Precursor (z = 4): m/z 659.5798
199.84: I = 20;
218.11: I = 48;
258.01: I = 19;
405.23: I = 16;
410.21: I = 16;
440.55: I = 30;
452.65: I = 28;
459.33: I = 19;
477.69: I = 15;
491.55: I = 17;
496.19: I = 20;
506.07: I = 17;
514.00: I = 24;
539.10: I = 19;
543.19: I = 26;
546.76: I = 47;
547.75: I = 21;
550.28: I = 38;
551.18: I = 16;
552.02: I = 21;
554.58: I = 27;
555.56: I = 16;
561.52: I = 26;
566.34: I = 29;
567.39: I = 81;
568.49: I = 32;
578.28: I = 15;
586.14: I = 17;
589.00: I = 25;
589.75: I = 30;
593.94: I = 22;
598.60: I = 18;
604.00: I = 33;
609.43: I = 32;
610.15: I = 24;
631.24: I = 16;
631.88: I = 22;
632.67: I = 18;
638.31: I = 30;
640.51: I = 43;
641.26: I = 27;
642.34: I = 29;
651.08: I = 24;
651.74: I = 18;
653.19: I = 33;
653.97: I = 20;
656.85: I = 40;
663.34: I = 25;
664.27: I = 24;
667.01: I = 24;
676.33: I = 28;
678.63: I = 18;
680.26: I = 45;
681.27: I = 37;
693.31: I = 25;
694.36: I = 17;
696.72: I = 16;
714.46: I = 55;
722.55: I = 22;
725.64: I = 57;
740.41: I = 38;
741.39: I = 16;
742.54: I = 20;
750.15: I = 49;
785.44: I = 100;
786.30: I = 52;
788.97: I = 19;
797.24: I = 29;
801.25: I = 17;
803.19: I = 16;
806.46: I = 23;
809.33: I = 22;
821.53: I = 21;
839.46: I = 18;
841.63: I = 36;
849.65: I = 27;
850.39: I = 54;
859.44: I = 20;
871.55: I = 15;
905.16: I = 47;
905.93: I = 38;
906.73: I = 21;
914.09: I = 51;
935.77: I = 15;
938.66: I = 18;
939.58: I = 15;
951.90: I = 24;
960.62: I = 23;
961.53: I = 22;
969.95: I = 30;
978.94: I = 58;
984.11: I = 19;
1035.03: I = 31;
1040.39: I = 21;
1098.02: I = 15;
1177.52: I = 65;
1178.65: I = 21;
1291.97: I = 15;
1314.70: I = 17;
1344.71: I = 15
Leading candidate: NPQGGIIEQEAAIHHSNVMLYDAK (99%)
Molecular formula: C114H179N33O37S; Precursor error: +1.5 ppm; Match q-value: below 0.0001; Protein match: Large ribosomal subunit protein uL24 (rplX, D6GQ61); Organism: Filifactor alocis
Annotated peaks:
218.11: y2
496.19: y4
567.39: b6
568.49: b6 iso1
609.43: y5
663.34: b7-NH3
680.26: b7
714.46: y12++
740.41: y6
741.39: y6 iso1
750.15: y13++
785.44: y14++
809.33: b8
839.46: y7
850.39: y15++
914.09: y16++
978.94: y17++
1035.03: y18++
1040.39: y9
1177.52: y10
1178.65: y10 iso1
1314.70: y11

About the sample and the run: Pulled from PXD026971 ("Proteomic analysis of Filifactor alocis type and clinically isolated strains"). Taxonomy: Filifactor alocis. Plate-grown cells (FAA, anaerobic, 3 days) suspended in PBS, digested with PreOmics iST kit; nano-LC C18 (EASY-Spray) 110 min gradient, Orbitrap Fusion DDA, HCD ion trap MS/MS; pooled reference sample for Progenesis label-free quantification. Protease used: trypsin. Measured on Orbitrap Fusion (HCD). MS2 resolution: low (0.5 m/z tolerance).